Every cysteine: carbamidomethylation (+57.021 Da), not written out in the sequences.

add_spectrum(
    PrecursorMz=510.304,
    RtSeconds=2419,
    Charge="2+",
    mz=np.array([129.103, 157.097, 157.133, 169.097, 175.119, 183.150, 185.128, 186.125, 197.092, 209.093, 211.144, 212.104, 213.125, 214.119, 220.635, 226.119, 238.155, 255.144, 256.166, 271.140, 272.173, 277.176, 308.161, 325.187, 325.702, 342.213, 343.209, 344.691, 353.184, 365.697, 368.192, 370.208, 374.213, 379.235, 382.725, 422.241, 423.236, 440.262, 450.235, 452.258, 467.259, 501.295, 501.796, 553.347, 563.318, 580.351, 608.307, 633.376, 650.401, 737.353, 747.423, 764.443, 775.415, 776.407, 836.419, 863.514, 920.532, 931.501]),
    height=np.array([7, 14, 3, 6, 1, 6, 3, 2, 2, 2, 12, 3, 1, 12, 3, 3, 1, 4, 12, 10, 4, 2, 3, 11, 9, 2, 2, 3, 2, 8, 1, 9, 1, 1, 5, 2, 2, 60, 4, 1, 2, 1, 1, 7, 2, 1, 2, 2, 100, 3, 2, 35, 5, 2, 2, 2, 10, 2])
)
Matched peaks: y1 at 175.119; y2 at 272.173; y3 at 343.209; y4 at 440.262; y5 at 553.347; y5^2 at 277.176; y6 at 650.401; y6^2 at 325.702; y7 at 764.443; y7^2 at 382.725; y8 at 863.514; y9 at 920.532; b2 at 157.097; b3 at 256.166; b4 at 370.208; b5 at 467.259; b6 at 580.351; y2-NH3 at 255.144; y4-NH3 at 423.236; y6-NH3 at 633.376; y7-NH3 at 747.423; y7-NH3^2 at 374.213; y9-NH3^2 at 452.258; b3-H2O at 238.155; b4-NH3 at 353.184; b5-NH3 at 450.235; b6-NH3 at 563.318; a2 at 129.103; a4 at 342.213; parent-H2O^2 at 501.295; parent-NH3^2 at 501.796; internal PA at 169.097; internal PL-CO at 183.150; internal VN-CO at 186.125; internal PL at 211.144; internal NP at 212.104; internal VN at 214.119; internal GVN at 271.140; internal NPL at 325.187; internal GVNP at 368.192; internal PLPA at 379.235; internal NPLP at 422.241
Proposed sequence: VGVNPLPAPR
Estimated confidence: 99%
Mods: none; Chemical formula: C46H78N14O12; Monoisotopic mass: 1018.5924 Da; Matched intensity: 89%; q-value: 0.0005; Peptide ends: one end was not made by the enzyme

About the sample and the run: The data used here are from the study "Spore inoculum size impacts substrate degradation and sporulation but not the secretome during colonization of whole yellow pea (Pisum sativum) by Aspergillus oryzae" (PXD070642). Species in the dataset: Lathyrus oleraceus and Aspergillus oryzae RIB40. The sample: material: aqueous extract of colonized pea; time: 7 days; medium: whole yellow pea (solid-state fermentation). Proteins were digested with trypsin. Spectra from Orbitrap Exploris 480.